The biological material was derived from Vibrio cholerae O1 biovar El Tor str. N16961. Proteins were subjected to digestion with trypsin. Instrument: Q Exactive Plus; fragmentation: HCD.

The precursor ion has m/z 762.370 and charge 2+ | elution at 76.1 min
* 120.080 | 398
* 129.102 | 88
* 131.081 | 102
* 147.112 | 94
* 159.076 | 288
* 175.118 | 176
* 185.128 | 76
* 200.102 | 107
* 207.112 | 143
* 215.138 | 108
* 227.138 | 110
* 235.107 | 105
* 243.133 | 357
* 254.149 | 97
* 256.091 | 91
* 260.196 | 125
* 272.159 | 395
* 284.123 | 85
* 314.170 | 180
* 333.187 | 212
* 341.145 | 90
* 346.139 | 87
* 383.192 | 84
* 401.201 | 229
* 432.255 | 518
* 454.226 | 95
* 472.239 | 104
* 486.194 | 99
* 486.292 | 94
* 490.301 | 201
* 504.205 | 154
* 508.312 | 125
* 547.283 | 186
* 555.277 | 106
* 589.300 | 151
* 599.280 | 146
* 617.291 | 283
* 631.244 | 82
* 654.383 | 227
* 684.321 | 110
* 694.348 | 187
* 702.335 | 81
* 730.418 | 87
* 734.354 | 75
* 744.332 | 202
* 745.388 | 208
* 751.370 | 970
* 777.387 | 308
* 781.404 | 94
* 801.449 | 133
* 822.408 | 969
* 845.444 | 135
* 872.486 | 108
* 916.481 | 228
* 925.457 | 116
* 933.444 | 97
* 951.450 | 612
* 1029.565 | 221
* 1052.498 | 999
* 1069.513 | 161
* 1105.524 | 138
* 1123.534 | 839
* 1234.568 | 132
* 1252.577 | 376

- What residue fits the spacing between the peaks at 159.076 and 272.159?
  Here the gap is 113.083, a match for leucine or isoleucine (L/I) with its residue mass of 113.084.

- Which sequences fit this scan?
  SALEATEAGFDVGTR (confidence 99%)

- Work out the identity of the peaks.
  1052.498 (y10); 751.370 (y7); 822.408 (y8); 1123.534 (y11); 951.450 (y9); 432.255 (y4); 120.080 (F immonium); 272.159 (b3); 1252.577 (y12); 243.133 (LE internal); 159.076 (b2); 401.201 (b4); 333.187 (y3); 694.348 (y6); 547.283 (y5); 314.170 (ALE internal); 175.118 (y1); 1105.524 (y11-H2O); 1234.568 (y12-H2O); 684.321 (b7-H2O); 215.138 (LE-CO internal); 555.277 (b6-H2O); 472.239 (b5); 131.081 (a2); 254.149 (b3-H2O); 933.444 (y9-H2O); 454.226 (b5-H2O); 383.192 (b4-H2O); 702.335 (b7); 185.128 (AL internal)

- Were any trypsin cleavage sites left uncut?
  No missed cleavages.

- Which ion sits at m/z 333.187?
  The signal at m/z 333.187 corresponds to y3, namely the last 3 residues (GTR), charge 1+.

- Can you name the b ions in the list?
  b2, b3, b4, b5 and b7.